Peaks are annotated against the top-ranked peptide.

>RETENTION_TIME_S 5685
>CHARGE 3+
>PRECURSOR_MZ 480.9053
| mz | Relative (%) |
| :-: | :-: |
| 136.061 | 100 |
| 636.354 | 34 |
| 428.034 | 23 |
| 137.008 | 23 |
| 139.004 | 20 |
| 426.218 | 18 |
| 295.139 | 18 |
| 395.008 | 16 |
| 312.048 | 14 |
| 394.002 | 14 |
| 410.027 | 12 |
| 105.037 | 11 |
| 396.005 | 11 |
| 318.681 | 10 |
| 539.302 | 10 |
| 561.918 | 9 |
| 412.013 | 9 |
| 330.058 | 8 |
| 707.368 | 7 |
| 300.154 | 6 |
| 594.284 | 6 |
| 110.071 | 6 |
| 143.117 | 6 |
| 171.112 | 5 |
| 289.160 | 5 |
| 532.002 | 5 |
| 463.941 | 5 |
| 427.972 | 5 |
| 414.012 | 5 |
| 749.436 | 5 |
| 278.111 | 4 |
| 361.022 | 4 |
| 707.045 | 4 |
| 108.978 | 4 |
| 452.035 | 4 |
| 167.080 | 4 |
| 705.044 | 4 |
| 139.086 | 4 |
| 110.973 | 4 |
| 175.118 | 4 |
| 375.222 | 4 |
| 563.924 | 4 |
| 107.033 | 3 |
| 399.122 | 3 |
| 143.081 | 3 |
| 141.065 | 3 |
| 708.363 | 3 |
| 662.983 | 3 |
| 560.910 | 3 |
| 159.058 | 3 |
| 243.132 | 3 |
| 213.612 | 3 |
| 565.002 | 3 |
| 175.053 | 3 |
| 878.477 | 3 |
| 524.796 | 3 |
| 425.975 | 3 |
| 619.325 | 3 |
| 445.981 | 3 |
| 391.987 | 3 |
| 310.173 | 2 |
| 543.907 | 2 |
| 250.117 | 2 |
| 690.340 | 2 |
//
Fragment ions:
- 175.118: y1
- 289.160: y2
- 426.218: y3
- 213.612: y3^2
- 539.302: y4
- 636.354: y5
- 318.681: y5^2
- 749.436: y6
- 375.222: y6^2
- 878.477: y7
- 524.796: y9^2
- 619.325: y5-NH3
- 167.080: b2-H3PO4
- 295.139: b3-H3PO4
- 594.284: b6-H3PO4
- 707.368: b7-H3PO4
- 300.154: int(GLE)
- 110.071: immonium H
Rank 1: S[+79.9663]PQGLELPLHNR
Confidence: firm, 99%
Alternative assignments: -
Modifications: phosphorylation on S1 | Chemical formula: C59H98N19O21P | Precursor error: +1.3 ppm | Explained intensity: 27% | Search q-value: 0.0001 | Neutral mass: 1439.694 Da

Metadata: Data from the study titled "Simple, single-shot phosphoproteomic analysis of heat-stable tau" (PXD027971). Species listed for the study: Macaca mulatta and Rattus norvegicus. Proteins were subjected to digestion with trypsin. Recorded on Q Exactive.